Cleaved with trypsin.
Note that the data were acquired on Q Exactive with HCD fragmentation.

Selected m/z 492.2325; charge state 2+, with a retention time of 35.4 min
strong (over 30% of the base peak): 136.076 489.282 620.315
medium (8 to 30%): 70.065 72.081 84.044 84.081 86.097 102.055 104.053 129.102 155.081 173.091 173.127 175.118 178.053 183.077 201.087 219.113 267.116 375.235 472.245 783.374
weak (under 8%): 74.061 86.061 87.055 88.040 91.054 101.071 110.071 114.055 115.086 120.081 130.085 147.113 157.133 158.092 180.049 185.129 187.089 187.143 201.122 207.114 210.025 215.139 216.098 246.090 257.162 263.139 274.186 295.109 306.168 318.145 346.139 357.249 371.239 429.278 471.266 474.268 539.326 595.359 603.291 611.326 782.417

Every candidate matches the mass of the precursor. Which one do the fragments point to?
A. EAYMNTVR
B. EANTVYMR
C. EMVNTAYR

A. b and y ions with a match: 7 for A, 3 for B and 1 for C.

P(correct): 99%
Matched peaks:
ion	m/z
y1	175.118
y2	274.186
y3	375.235
y4	489.282
y5	620.315
y6	783.374
b2	201.087
y1-NH3	158.092
y2-NH3	257.162
y4-H2O	471.266
y4-NH3	472.245
y5-NH3	603.291
b2-H2O	183.077
b3-H2O	346.139
a1	102.055
a2	173.091
int. TV-CO	173.127
int. TV	201.122
int. NT	216.098
int. MN	246.090
int. YM-CO	267.116
int. YM	295.109
V immonium	72.081
T immonium	74.061
E-H2O immonium	84.044
N immonium	87.055
M immonium	104.053
Y immonium	136.076